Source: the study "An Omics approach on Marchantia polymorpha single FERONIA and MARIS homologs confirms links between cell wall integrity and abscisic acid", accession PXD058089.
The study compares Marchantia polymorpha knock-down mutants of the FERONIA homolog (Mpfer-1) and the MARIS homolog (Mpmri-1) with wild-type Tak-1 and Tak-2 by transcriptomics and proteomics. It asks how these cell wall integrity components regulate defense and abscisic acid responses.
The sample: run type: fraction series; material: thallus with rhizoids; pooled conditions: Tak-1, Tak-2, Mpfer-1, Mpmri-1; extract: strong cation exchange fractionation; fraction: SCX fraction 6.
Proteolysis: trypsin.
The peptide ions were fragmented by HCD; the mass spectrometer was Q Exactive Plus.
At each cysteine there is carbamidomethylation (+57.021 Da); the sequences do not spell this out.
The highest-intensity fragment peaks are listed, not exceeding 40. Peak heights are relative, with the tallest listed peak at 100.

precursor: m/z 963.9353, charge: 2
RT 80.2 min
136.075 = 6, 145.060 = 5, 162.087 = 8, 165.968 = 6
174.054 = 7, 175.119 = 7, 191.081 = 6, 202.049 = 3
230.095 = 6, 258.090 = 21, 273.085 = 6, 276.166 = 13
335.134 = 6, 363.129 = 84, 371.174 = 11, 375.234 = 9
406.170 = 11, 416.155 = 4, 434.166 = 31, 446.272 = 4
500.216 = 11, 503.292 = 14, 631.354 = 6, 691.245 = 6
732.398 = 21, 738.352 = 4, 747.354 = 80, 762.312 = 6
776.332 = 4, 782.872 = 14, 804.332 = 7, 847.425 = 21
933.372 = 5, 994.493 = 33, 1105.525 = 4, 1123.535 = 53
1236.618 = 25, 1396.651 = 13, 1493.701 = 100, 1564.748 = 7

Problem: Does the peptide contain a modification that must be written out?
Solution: Yes, the peptide bears dioxidation on W3.

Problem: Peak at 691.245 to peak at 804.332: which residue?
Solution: The separation is 113.087, consistent with leucine or isoleucine (L/I) at residue mass 113.084.

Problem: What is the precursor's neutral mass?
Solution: The m/z less the proton mass (1.00728), all multiplied by 2, is 1925.856 Da.

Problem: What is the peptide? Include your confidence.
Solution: {"SGW[+31.9898]APCIEFDTQGAVTR": "high"}

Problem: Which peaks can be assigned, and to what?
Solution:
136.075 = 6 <none>, 145.060 = 5 <b2>, 162.087 = 8 <none>, 165.968 = 6 <none>
174.054 = 7 <none>, 175.119 = 7 <y1>, 191.081 = 6 <none>, 202.049 = 3 <none>
230.095 = 6 <int PC-CO>, 258.090 = 21 <int PC>, 273.085 = 6 <none>, 276.166 = 13 <y2>
335.134 = 6 <a3>, 363.129 = 84 <b3>, 371.174 = 11 <int PCI>, 375.234 = 9 <y3>
406.170 = 11 <a4>, 416.155 = 4 <b4-H2O>, 434.166 = 31 <b4>, 446.272 = 4 <y4>
500.216 = 11 <int PCIE>, 503.292 = 14 <y5>, 631.354 = 6 <y6>, 691.245 = 6 <b6>
732.398 = 21 <y7>, 738.352 = 4 <y13-H2O 2+>, 747.354 = 80 <y13 2+>, 762.312 = 6 <int PCIEFD>
776.332 = 4 <a7>, 782.872 = 14 <y14 2+>, 804.332 = 7 <b7>, 847.425 = 21 <y8>
933.372 = 5 <b8>, 994.493 = 33 <y9>, 1105.525 = 4 <y10-H2O>, 1123.535 = 53 <y10>
1236.618 = 25 <y11>, 1396.651 = 13 <y12>, 1493.701 = 100 <y13>, 1564.748 = 7 <y14>